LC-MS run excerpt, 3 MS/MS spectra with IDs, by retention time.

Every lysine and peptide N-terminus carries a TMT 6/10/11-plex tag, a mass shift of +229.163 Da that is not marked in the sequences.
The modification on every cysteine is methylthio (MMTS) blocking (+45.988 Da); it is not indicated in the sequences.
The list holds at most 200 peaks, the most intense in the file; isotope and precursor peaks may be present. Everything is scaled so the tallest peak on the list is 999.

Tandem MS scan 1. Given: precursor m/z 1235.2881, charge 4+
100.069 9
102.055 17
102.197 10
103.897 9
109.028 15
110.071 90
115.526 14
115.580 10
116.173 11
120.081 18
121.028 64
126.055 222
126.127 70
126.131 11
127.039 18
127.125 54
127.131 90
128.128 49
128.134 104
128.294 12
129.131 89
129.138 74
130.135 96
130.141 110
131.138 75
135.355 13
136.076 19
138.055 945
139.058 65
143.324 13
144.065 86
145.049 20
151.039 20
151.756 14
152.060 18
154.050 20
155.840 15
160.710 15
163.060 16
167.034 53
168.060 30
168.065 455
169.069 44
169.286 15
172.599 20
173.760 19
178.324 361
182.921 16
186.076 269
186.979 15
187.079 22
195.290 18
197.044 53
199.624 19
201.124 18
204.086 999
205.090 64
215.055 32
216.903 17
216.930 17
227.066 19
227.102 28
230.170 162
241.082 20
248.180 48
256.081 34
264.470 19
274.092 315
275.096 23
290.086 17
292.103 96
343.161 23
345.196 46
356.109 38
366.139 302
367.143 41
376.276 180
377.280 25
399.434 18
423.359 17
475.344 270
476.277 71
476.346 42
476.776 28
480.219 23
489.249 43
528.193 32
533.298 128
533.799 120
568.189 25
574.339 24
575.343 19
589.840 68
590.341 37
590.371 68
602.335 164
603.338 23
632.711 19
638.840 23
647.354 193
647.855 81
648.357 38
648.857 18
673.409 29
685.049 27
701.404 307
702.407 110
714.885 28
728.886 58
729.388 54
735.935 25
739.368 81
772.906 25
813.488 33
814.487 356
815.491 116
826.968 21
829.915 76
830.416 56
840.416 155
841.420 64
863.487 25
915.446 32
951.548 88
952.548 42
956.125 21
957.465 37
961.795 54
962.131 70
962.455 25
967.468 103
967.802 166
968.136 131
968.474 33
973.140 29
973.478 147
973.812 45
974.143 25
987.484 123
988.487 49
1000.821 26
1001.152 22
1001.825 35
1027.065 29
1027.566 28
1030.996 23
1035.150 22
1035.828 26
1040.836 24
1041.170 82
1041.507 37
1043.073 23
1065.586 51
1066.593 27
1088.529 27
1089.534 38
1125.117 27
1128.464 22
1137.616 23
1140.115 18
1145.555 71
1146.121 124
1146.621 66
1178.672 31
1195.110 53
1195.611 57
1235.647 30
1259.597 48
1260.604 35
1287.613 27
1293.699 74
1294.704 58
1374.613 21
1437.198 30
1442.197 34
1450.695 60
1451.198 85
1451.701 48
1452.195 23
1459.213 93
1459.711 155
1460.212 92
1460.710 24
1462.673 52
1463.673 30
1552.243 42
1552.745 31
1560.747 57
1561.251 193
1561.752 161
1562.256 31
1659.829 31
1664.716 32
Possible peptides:
* DGSIVIHNLDYSDN[Glycan:HexNAc3Hex6Fuc1NeuAc1]GTFTCDVK at M+2 (0.90)
Elemental formula: C197[13C]8H325N33[15N]2O99S2; Matched intensity: 74%; Protein match: Myelin protein P0 (Mpz, P27573)
Ions assigned: 110.071 (imm H) | 126.127 (reporter ion) | 126.131 (reporter ion) | 127.125 (reporter ion) | 127.131 (reporter ion) | 128.128 (reporter ion) | 128.134 (reporter ion) | 129.131 (reporter ion) | 129.138 (reporter ion) | 130.135 (reporter ion) | 130.141 (reporter ion) | 131.138 (reporter ion) | 136.076 (imm Y) | 138.055 (HexNAc fragment) | 139.058 (HexNAc fragment 13C) | 144.065 (HexNAc fragment) | 168.065 (HexNAc-2H2O) | 169.069 (HexNAc-2H2O 13C) | 186.076 (HexNAc-H2O) | 187.079 (HexNAc-H2O 13C) | 201.124 (internal-SI) | 204.086 (HexNAc) | 205.090 (HexNAc 13C) | 230.170 (cleaved tag) | 274.092 (NeuAc-H2O) | 275.096 (NeuAc-H2O 13C) | 292.103 (NeuAc) | 343.161 (internal-NLD) | 345.196 (b1) | 366.139 (HexHexNAc) | 367.143 (HexHexNAc 13C) | 376.276 (y1) | 377.280 (y1 13C) | 475.344 (y2) | 476.277 (b7^2) | 476.346 (y2 13C) | 476.776 (b7^2 13C) | 480.219 (internal-HNLD) | 489.249 (b3) | 528.193 (Hex2HexNAc) | 533.298 (b8^2) | 533.799 (b8^2 13C) | 574.339 (a4) | 575.343 (a4 13C) | 589.840 (b9^2) | 590.341 (b9^2 13C) | 590.371 (y3) | 602.335 (b4) | 603.338 (b4 13C) | 638.840 (b10-17^2) | 647.354 (b10^2) | 647.855 (b10^2 13C) | 648.357 (b10^2 13C2) | 648.857 (b10^2 13C3) | 673.409 (a5) | 701.404 (b5) | 702.407 (b5 13C) | 728.886 (b11^2) | 729.388 (b11^2 13C) | 739.368 (y4) | 814.487 (b6) | 815.491 (b6 13C) | 829.915 (b13^2) | 830.416 (b13^2 13C) | 840.416 (y5) | 841.420 (y5 13C) | 915.446 (b15^2) | 951.548 (b7) | 952.548 (b7 13C) | 957.465 (b16-17^2) | 973.140 (Y0^3) | 973.478 (Y0^3 13C) | 973.812 (Y0^3 13C2) | 974.143 (Y0^3 13C3) | 987.484 (y6) | 988.487 (y6 13C) | 1030.996 (b17-17^2) | 1040.836 (Y1^3) | 1041.170 (Y1^3 13C) | 1041.507 (Y1^3 13C2) | 1065.586 (b8) | 1066.593 (b8 13C) | 1088.529 (y7) | 1089.534 (y7 13C) | 1145.555 (y8) | 1178.672 (b9) | 1259.597 (y9) | 1260.604 (y9 13C) | 1293.699 (b10) | 1294.704 (b10 13C) | 1374.613 (y10) | 1459.213 (Y0^2) | 1459.711 (Y0^2 13C) | 1460.212 (Y0^2 13C2) | 1460.710 (Y0^2 13C3) | 1560.747 (Y1^2) | 1561.251 (Y1^2 13C) | 1561.752 (Y1^2 13C2) | 1562.256 (Y1^2 13C3)

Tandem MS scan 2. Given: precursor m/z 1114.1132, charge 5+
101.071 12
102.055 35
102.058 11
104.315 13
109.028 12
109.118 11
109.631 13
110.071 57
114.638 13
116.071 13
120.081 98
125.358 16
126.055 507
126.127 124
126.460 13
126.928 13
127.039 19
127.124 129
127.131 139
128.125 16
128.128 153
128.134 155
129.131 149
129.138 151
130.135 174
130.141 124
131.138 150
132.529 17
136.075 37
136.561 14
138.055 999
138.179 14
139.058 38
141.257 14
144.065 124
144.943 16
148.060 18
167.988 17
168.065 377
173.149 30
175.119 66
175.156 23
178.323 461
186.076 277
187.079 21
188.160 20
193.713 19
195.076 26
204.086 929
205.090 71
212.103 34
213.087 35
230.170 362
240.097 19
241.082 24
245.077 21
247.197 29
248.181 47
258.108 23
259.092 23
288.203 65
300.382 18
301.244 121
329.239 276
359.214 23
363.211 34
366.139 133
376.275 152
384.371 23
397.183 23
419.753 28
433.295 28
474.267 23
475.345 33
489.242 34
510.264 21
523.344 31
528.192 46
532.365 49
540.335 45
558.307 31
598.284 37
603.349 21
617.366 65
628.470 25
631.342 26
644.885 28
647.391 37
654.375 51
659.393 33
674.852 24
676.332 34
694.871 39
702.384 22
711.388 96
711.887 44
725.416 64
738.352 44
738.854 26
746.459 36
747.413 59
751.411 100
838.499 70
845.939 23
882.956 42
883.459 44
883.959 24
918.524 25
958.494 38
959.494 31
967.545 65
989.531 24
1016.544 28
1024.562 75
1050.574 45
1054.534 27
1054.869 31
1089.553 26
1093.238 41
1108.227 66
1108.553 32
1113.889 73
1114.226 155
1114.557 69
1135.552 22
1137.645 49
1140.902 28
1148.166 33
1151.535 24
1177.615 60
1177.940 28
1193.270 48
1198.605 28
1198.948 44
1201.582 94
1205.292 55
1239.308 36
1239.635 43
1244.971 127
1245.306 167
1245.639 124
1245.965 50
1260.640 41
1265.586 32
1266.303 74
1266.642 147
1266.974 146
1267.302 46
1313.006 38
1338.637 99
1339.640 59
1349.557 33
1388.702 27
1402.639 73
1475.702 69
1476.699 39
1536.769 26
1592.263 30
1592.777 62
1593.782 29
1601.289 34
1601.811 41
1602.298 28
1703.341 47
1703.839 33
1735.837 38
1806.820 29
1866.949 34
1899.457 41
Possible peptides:
* VPNNALEGLENLTALYLHHNEIQEVGSSM[Oxidation]R carrying about 1972 Da of N-glycan of unsettled composition, taking the precursor as the M+1 isotope peak (0.90)
Ions assigned: 101.071 (imm Q) | 102.055 (imm E) | 110.071 (imm H) | 126.127 (reporter ion) | 127.124 (reporter ion) | 127.131 (reporter ion) | 128.125 (reporter ion) | 128.128 (reporter ion) | 128.134 (reporter ion) | 129.131 (reporter ion) | 129.138 (reporter ion) | 130.135 (reporter ion) | 130.141 (reporter ion) | 131.138 (reporter ion) | 136.075 (imm Y) | 138.055 (HexNAc fragment) | 139.058 (HexNAc fragment 13C) | 144.065 (HexNAc fragment) | 168.065 (HexNAc-2H2O) | 175.119 (y1) | 186.076 (HexNAc-H2O) | 187.079 (HexNAc-H2O 13C) | 204.086 (HexNAc) | 205.090 (HexNAc 13C) | 212.103 (internal-PN) | 230.170 (cleaved tag) | 240.097 (internal-QE-18) | 258.108 (internal-QE) | 301.244 (a1) | 329.239 (b1) | 366.139 (HexHexNAc) | 397.183 (internal-PNNA) | 489.242 (y5-64) | 510.264 (internal-PNNAL) | 528.192 (Hex2HexNAc) | 540.335 (b3) | 654.375 (b4) | 725.416 (b5) | 838.499 (b6) | 958.494 (y9-64) | 959.494 (y9-64 13C) | 967.545 (b7) | 1024.562 (b8) | 1137.645 (b9) | 1151.535 (y10) | 1198.605 (Y0^3) | 1198.948 (Y0^3 13C) | 1201.582 (y11-64) | 1265.586 (y11) | 1266.303 (Y1^3) | 1266.642 (Y1^3 13C) | 1266.974 (Y1^3 13C2) | 1267.302 (Y1^3 13C3) | 1338.637 (y12-64) | 1339.640 (y12-64 13C) | 1402.639 (y12) | 1475.702 (y13-64) | 1476.699 (y13-64 13C)

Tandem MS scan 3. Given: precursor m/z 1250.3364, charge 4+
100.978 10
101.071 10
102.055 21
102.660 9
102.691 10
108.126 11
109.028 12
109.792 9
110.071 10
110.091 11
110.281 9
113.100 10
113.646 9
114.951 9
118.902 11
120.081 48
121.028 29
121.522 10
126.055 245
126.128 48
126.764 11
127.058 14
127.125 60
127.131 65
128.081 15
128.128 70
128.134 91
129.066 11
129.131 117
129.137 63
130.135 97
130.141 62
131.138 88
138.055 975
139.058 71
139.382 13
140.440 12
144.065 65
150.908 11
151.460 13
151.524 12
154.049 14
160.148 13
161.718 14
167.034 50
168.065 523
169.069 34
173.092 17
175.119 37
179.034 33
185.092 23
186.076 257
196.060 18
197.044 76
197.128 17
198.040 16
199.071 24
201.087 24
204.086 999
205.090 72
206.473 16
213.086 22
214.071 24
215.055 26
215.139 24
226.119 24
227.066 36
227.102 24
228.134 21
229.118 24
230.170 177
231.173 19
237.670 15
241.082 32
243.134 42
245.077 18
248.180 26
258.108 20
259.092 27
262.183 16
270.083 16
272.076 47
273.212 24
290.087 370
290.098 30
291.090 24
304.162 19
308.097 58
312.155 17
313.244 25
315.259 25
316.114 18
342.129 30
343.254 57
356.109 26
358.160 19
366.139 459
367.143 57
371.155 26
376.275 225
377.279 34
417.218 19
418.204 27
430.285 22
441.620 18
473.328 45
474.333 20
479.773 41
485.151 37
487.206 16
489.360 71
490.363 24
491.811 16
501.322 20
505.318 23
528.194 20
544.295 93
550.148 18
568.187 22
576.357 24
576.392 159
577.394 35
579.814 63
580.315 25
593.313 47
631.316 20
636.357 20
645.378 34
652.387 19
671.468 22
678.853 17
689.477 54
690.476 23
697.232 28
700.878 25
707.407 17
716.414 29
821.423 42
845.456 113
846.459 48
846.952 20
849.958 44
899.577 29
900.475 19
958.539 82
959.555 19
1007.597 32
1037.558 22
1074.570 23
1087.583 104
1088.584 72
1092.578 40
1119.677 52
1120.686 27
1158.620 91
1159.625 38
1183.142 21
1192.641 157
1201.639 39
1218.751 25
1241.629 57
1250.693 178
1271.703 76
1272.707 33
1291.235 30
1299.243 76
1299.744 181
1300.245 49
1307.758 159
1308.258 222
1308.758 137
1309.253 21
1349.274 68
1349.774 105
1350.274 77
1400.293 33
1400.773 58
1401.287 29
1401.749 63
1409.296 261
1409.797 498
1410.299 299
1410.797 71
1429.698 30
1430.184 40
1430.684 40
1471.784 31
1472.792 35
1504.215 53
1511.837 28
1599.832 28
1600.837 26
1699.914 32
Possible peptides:
* ISASGAELEALEAQVLNLSLK carrying about 2384 Da of N-glycan of unsettled composition (0.90)
Ions assigned: 101.071 (imm Q) | 102.055 (imm E) | 126.128 (reporter ion) | 127.125 (reporter ion) | 127.131 (reporter ion) | 128.128 (reporter ion) | 128.134 (reporter ion) | 129.066 (internal-GA) | 129.131 (reporter ion) | 129.137 (reporter ion) | 130.135 (reporter ion) | 130.141 (reporter ion) | 131.138 (reporter ion) | 138.055 (HexNAc fragment) | 139.058 (HexNAc fragment 13C) | 144.065 (HexNAc fragment) | 168.065 (HexNAc-2H2O) | 169.069 (HexNAc-2H2O 13C) | 173.092 (internal-AE-28) | 186.076 (HexNAc-H2O) | 201.087 (internal-AE) | 204.086 (HexNAc) | 205.090 (HexNAc 13C) | 215.139 (internal-EL-28) | 228.134 (internal-QV) | 230.170 (cleaved tag) | 231.173 (cleaved tag 13C) | 243.134 (internal-EL) | 258.108 (internal-GAE) | 315.259 (a1) | 343.254 (b1) | 366.139 (HexHexNAc) | 367.143 (HexHexNAc 13C) | 376.275 (y1) | 377.279 (y1 13C) | 430.285 (b2) | 473.328 (a3) | 474.333 (a3 13C) | 489.360 (y2) | 490.363 (y2 13C) | 528.194 (Hex2HexNAc) | 576.392 (y3) | 577.394 (y3 13C) | 645.378 (b5) | 671.468 (y4-18) | 689.477 (y4) | 690.476 (y4 13C) | 716.414 (b6) | 845.456 (b7) | 846.459 (b7 13C) | 899.577 (y6-17) | 958.539 (b8) | 1087.583 (b9) | 1088.584 (b9 13C) | 1158.620 (b10) | 1159.625 (b10 13C) | 1271.703 (b11) | 1272.707 (b11 13C) | 1307.758 (Y0^2) | 1308.258 (Y0^2 13C) | 1308.758 (Y0^2 13C2) | 1309.253 (Y0^2 13C3) | 1409.296 (Y1^2) | 1409.797 (Y1^2 13C) | 1410.299 (Y1^2 13C2) | 1410.797 (Y1^2 13C3) | 1471.784 (b13) | 1472.792 (b13 13C) | 1599.832 (b14) | 1600.837 (b14 13C)

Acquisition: The sample derives from Mus musculus. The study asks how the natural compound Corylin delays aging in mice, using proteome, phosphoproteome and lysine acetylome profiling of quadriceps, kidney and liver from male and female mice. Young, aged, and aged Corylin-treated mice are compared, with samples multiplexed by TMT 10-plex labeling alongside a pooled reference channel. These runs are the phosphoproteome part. Sample conditions: strain: C57BL/6J; material: quadriceps muscle; extract: TiO2 phosphopeptide enrichment (acetyl-lysine flow-through); sex: female; mixed groups: young, aged, aged + Corylin, pooled reference. Proteins were digested with trypsin. Acquisition was done on Orbitrap Fusion Lumos.